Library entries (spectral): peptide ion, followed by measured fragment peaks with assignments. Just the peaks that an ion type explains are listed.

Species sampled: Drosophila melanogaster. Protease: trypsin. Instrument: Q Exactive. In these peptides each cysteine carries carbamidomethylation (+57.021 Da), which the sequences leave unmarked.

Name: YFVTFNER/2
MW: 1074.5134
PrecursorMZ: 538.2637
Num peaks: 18
120.081 40 F immonium
136.075 71 Y immonium
158.093 2 y1-NH3
173.129 4 int. VT-CO
175.119 18 y1
201.123 4 int. VT
244.093 2 int. NE
286.152 1 y2-H2O
287.139 1 y2-NH3
311.139 30 b2
401.176 3 y3-NH3
418.204 6 y3
565.274 22 y4
649.296 2 y5-NH3
666.320 64 y5
747.376 6 y6-H2O
765.387 100 y6
912.454 8 y7
Probability correct: 99%